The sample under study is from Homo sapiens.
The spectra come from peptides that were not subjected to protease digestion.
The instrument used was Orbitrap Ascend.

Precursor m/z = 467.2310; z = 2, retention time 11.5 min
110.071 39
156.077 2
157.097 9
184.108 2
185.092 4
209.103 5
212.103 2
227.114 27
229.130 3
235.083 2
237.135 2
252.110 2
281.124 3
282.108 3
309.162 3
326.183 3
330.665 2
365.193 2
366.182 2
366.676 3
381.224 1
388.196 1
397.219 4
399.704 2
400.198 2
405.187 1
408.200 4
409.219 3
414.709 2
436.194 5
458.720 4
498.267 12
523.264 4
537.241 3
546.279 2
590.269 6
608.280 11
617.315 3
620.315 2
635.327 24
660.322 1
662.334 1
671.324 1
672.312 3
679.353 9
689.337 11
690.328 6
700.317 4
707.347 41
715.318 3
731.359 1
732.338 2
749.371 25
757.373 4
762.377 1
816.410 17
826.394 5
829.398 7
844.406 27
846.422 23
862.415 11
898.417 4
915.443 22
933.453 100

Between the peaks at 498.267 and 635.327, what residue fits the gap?
The difference is 137.060, which corresponds to histidine (H), residue mass 137.059.

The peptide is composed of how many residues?
Its length is 9 residues.

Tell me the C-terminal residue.
Residue: alanine (A).

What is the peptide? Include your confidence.
SPNHTAVHA, 0.99

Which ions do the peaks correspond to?
110.07: imm(H); 157.10: a2; 184.11: int. PN-28; 185.09: b2; 209.10: y2-18; 212.10: int. PN; 227.11: y2; 237.14: int. VH; 252.11: int. NH; 281.12: b3-18; 282.11: b3-17; 309.16: y6-18^2+; 326.18: y3; 366.18: y7-18^2+; 366.68: y7-17^2+; 397.22: y4; 408.20: a4; 409.22: int. HTAV; 414.71: y8-18^2+; 436.19: b4; 458.72: p-17^2+; 498.27: y5; 537.24: b5; 590.27: b6-18; 608.28: b6; 617.32: y6-18; 620.32: int. PNHTAV; 635.33: y6; 679.35: a7; 689.34: b7-18; 707.35: b7; 731.36: y7-18; 732.34: y7-17; 749.37: y7; 816.41: a8; 826.39: b8-18; 829.40: y8-17; 844.41: b8; 846.42: y8; 933.45: p

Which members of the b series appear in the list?
b2, b4, b5, b6, b7 and b8.

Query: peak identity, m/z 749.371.
m/z 749.371 corresponds to y7, i.e. the last 7 residues (NHTAVHA), charge 1+.